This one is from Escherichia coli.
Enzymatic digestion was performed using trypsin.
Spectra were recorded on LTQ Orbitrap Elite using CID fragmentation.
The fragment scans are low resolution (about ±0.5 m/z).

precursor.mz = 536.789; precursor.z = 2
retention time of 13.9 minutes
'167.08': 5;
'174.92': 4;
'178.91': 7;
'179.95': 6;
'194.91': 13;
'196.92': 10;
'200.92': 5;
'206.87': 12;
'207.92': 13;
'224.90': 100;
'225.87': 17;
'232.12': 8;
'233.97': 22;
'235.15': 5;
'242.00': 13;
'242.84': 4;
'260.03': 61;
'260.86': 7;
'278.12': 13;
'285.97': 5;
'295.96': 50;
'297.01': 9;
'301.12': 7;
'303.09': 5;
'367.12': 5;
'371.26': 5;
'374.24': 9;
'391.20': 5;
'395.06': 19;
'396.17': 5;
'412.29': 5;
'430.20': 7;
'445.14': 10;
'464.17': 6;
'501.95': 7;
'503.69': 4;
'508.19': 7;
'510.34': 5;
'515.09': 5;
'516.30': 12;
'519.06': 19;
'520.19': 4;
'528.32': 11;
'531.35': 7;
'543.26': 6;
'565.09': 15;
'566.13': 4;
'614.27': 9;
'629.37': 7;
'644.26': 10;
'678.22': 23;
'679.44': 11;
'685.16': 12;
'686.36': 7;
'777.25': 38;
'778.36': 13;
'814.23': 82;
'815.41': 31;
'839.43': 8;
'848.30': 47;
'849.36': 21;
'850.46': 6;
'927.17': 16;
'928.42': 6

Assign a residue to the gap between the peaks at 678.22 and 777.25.
The observed gap, 99.03, agrees with the residue mass of valine (V), 99.07.

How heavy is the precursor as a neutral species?
1071.563 Da, where the mass equals 2 times (m/z − 1.00728).

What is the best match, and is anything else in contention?
  SHAVLTTESK | confident, 99%

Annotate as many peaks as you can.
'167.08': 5 none;
'174.92': 4 none;
'178.91': 7 none;
'179.95': 6 none;
'194.91': 13 none;
'196.92': 10 a2;
'200.92': 5 none;
'206.87': 12 b2-H2O;
'207.92': 13 b2-NH3;
'224.90': 100 b2;
'225.87': 17 none;
'232.12': 8 none;
'233.97': 22 y2;
'235.15': 5 none;
'242.00': 13 none;
'242.84': 4 none;
'260.03': 61 none;
'260.86': 7 none;
'278.12': 13 none;
'285.97': 5 none;
'295.96': 50 b3;
'297.01': 9 none;
'301.12': 7 none;
'303.09': 5 none;
'367.12': 5 a4;
'371.26': 5 none;
'374.24': 9 none;
'391.20': 5 none;
'395.06': 19 b4;
'396.17': 5 b4 13C;
'412.29': 5 none;
'430.20': 7 none;
'445.14': 10 none;
'464.17': 6 y4;
'501.95': 7 none;
'503.69': 4 none;
'508.19': 7 b5;
'510.34': 5 none;
'515.09': 5 none;
'516.30': 12 none;
'519.06': 19 none;
'520.19': 4 none;
'528.32': 11 none;
'531.35': 7 none;
'543.26': 6 none;
'565.09': 15 y5;
'566.13': 4 y5 13C;
'614.27': 9 none;
'629.37': 7 none;
'644.26': 10 none;
'678.22': 23 y6;
'679.44': 11 none;
'685.16': 12 none;
'686.36': 7 none;
'777.25': 38 y7;
'778.36': 13 y7 13C;
'814.23': 82 none;
'815.41': 31 none;
'839.43': 8 none;
'848.30': 47 y8;
'849.36': 21 y8 13C;
'850.46': 6 none;
'927.17': 16 none;
'928.42': 6 none

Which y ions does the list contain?
y2, y4, y5, y6, y7 and y8.